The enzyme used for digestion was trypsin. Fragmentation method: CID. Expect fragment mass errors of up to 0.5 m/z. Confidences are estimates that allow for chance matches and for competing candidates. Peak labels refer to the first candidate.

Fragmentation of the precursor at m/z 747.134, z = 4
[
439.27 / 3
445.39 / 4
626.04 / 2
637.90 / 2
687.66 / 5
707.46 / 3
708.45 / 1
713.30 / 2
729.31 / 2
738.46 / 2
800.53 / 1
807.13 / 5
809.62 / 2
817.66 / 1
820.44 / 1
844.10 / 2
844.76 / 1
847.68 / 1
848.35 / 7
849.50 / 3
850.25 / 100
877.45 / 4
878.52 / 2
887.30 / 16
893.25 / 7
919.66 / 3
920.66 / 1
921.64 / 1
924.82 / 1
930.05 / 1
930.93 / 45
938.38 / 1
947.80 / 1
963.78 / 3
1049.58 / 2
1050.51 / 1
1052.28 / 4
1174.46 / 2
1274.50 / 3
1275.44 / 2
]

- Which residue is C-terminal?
  The residue is lysine (K).

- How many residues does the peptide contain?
  Its length is 27 residues.

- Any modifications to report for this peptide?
  No, there is none to report.

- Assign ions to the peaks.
  y4 (445.39); y6 (707.46); y8 (877.45); y10 (1049.58); y13^2+ (687.66); y17^3+ (626.04); y23^3+ (850.25); y25^3+ (930.93); b4 (439.27); b14^2+ (807.13); b16^2+ (919.66); y6 isotope (708.45); y8 isotope (878.52); y10 isotope (1050.51)

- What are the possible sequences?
  PVIEPPSEFDEKDEPKVTAGIFDIGQK (99%)

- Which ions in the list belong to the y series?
  y4, y6, y8, y10, y13, y17, y23 and y25.

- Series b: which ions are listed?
  b4, b14 and b16.

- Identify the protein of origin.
  Uncharacterized protein (A0A8W8L3F2), residues 2 to 28 (other genes whose proteins hold it: 1).